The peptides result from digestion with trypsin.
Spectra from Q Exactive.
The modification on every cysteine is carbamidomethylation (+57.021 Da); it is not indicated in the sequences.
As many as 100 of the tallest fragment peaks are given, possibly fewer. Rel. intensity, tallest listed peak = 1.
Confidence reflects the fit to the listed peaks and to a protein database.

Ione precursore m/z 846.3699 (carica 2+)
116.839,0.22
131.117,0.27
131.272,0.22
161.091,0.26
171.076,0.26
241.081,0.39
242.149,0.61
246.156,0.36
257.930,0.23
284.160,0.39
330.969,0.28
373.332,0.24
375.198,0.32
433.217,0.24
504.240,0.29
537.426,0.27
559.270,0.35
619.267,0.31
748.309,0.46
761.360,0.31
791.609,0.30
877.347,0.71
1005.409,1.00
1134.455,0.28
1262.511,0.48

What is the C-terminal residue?
R, that is, arginine.

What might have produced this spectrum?
#1 STLQEQQEEDEEAR: 99%

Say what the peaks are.
1005.409 y8 | 877.347 y7 | 242.149 internal-LQ | 1262.511 y10 | 748.309 y6 | 284.160 b3-H2O | 246.156 y2 | 559.270 b5 | 375.198 y3 | 619.267 y5 | 504.240 y4 | 171.076 b2-H2O | 161.091 a2

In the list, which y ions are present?
y2, y3, y4, y5, y6, y7, y8 and y10.

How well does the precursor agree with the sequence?
Expected m/z 846.3714; deviation -1.7 ppm.

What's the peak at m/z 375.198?
m/z 375.198 is due to y3, that is, the last 3 residues (EAR), charge 1+.